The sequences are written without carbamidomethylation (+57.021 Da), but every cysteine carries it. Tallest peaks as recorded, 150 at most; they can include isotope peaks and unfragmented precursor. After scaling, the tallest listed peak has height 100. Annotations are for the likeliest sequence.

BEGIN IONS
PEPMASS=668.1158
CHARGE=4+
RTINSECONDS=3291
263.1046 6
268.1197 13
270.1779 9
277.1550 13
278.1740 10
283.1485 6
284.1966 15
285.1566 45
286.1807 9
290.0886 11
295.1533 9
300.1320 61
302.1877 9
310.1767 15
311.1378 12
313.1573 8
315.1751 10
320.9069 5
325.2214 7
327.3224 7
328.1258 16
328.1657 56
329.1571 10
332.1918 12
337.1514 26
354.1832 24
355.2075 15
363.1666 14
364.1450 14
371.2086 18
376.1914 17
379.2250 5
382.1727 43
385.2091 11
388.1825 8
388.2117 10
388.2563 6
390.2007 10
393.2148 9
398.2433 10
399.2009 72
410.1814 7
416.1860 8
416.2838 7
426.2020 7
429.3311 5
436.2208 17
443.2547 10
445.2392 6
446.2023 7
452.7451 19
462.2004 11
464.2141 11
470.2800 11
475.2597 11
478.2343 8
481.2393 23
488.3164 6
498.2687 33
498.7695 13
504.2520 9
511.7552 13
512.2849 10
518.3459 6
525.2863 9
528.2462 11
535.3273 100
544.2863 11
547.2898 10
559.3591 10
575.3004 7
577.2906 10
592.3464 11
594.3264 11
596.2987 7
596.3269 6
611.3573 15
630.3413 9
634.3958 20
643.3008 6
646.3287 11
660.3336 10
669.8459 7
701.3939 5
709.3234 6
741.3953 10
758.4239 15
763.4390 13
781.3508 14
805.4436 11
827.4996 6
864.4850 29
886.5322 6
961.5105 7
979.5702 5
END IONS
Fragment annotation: 310.1767 (y(2)), 535.3273 (y(4)), 634.3958 (y(5)), 763.4390 (y(6)), 864.4850 (y(7)), 328.1657 (b(3)), 399.2009 (b(4)), 498.2687 (b(5)), 611.3573 (b(6)), 758.4239 (b(7)), 311.1378 (b(3)-NH3), 382.1727 (b(4)-NH3), 481.2393 (b(5)-NH3), 594.3264 (b(6)-NH3), 741.3953 (b(7)-NH3), 371.2086 (a(4)), 284.1966 (int(AVL)), 285.1566 (int(NAV)), 300.1320 (int(NNA)), 376.1914 (int(LFD)), 398.2433 (int(NAVL)), 443.2547 (int(LTEV)), 462.2004 (int(FDQA)), 464.2141 (int(QATY)), 475.2597 (int(VLFD)), 504.2520 (int(LFDQ))
Sequence: VNNAVLFDQATYDKLLTEVPKYK
Confidence: fairly high
PTMs: none
Formula: C123H193N29O37
Monoisotopic mass: 2668.4112 Da
Precursor mass error: +8.6 ppm
Cleavages seen: 10 of 22
Protein: 40S ribosomal protein S25 (F2CW48)
Organism: Hordeum vulgare
Residues the ladder does not order: V1-N3, D8-L16, P20-K21, Y22-K23

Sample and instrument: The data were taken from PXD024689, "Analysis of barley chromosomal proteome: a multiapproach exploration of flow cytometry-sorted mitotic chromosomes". The sample was prepared from Hordeum vulgare. Digestion: trypsin. Which instrument? maXis.